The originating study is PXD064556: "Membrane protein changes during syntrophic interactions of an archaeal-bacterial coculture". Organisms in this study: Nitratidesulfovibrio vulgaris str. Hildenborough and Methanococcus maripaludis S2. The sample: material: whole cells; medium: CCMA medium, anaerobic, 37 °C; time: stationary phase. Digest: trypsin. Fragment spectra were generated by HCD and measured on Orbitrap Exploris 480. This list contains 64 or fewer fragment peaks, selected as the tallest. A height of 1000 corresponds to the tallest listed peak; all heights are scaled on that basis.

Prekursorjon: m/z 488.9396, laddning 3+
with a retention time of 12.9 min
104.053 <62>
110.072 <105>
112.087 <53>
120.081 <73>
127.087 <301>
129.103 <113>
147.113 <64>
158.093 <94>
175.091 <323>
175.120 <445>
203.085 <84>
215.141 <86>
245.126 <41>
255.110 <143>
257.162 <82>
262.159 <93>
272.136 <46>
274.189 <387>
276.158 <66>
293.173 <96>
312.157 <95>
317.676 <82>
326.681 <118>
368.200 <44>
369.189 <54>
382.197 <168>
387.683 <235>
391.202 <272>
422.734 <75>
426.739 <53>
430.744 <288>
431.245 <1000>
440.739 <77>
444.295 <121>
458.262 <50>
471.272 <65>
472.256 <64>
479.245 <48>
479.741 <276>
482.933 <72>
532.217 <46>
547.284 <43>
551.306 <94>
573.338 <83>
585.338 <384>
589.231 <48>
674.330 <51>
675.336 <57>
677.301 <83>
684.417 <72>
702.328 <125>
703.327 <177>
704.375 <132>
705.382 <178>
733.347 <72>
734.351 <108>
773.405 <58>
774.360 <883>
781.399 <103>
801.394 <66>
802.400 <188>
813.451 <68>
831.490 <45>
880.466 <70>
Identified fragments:
mz,ion
110.072,immonium H
112.087,immonium R-NH3
127.087,b2-NH3++
158.093,y1-NH3
175.120,y1
257.162,y2-NH3
274.189,y2
276.158,b5++
293.173,y5++
312.157,int PVD
317.676,b6-H2O++
326.681,b6++
382.197,b7-H2O++
391.202,b7++
440.739,b8++
482.933,parent-H2O+++
551.306,b5
585.338,y5
781.399,b7
813.451,y7
880.466,b8
Leading candidate: RLGSHTEVPVDVR, 99%
Molecular formula: C62H105N21O20
Calculated mass: 1463.7845 Da
Mass error: +8.5 ppm
Matched intensity: 35%
Backbone bonds with an ion: 6 of 12
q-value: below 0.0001
Source protein: Sigma-54 dependent transcriptional regulator (DVU_2275, Q729S4)
Location: 254-266
Species: Nitratidesulfovibrio vulgaris
Precursor neutral mass: 1463.797 Da
Order not shown by the fragments: R1-H5, P9-D11